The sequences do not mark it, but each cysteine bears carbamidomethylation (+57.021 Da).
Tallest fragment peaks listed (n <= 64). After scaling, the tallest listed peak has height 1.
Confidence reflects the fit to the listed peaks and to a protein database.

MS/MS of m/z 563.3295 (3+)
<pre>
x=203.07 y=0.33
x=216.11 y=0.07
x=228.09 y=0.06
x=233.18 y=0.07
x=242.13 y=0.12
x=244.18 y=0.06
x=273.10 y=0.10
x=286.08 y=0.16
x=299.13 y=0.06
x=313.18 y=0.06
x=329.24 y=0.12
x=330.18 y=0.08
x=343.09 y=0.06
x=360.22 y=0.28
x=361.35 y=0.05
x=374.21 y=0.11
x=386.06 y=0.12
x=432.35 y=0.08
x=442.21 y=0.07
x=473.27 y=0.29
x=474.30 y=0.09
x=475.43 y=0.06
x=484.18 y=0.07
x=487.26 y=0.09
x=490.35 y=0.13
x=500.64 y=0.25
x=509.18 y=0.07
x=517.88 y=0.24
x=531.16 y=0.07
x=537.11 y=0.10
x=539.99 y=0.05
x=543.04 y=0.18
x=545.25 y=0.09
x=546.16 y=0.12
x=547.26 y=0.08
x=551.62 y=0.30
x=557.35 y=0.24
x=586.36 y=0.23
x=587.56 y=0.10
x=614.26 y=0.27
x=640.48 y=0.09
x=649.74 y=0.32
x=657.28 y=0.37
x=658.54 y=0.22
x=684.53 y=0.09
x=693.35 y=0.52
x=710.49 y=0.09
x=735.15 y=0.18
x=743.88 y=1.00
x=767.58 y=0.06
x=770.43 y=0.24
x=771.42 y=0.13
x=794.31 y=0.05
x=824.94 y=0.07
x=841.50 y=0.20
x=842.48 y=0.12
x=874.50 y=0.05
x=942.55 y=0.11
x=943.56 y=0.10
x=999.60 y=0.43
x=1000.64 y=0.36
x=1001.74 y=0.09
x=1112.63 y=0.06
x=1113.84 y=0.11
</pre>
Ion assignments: 203.07 = b2 | 286.08 = b3-H2O or y2-NH3 | 329.24 = y6^2 | 343.09 = y3-NH3 | 360.22 = y3 | 361.35 = y3+i | 473.27 = y4 | 474.30 = y4+i | 500.64 = y10^2 | 551.62 = b12^2 | 586.36 = y5 | 587.56 = y5+i | 614.26 = y12^2 | 649.74 = y13^2 | 657.28 = y6 | 684.53 = b15-H2O^2 or y14-NH3^2 | 693.35 = b15^2 or y14^2 | 743.88 = y15^2 | 770.43 = y7 | 771.42 = y7+i | 841.50 = y8 | 842.48 = y8+i | 942.55 = y9 | 999.60 = y10 | 1112.63 = y11
Matches:
1) TTTSANLGTALAILGKR (prob. 0.99)
Chemical formula: C72H130N22O24 | Calculated monoisotopic mass: 1686.9628 Da | Precursor error: +2.3 ppm | Intensity explained: 60% | Measured neutral mass: 1686.967 Da | Residues the ladder does not order: T3-S4, G15-R17

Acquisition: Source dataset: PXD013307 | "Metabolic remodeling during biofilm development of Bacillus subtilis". The sample material stems from Bacillus subtilis subsp. subtilis NCIB 3610 = ATCC 6051 = DSM 10. Sample conditions: strain: NCIB 3610; material: pellicle biofilm cells; time: 32 h. Digestion of the proteins employed trypsin. The technique used to fragment the peptides was HCD. Fragments were measured at unit resolution, so match them within 0.5 m/z.